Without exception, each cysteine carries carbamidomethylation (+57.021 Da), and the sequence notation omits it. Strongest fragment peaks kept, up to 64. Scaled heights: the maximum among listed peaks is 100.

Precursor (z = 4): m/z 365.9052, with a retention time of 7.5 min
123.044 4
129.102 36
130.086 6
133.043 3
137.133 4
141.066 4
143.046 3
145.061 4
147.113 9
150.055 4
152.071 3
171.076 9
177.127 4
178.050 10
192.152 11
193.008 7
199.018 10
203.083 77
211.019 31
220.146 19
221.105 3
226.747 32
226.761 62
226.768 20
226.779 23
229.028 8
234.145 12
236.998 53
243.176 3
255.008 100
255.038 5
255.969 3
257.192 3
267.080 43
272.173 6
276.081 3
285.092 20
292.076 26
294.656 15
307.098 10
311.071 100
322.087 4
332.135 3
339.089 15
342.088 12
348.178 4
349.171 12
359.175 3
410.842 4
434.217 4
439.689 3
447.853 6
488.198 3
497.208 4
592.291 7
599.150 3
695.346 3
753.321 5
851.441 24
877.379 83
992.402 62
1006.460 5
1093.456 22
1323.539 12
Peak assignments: y2+ +PR 272.173, y4++ +CR 294.656, y5++ +E 359.175, y6+ +C 877.379, y7+ +D 992.402, y8+ +T 1093.456, y9+++ +H 410.842, y7-NH3++ 488.198, Imm-C(cam) 133.043
Assignment: TEHTDCECRPR
Estimated probability: 0.99
Formula: C55H89N21O22S2
Theoretical neutral mass: 1459.5932 Da
Error: -1.1 ppm
Explained intensity: 18%
Bond coverage: 7 of 10
Observed mass: 1459.592 Da
Cleavage: one end was not made by the enzyme
Stretches of unproven order: T1-E2, C8-R9, P10-R11

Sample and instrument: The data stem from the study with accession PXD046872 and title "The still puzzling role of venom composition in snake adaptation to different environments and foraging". Recorded for this sample: material: venom (pooled per species); extract: in-solution tryptic digest (FASP); setting: wild-caught, Amazon rainforest. For digestion, trypsin was used. The peptides were measured on Orbitrap Exploris 480.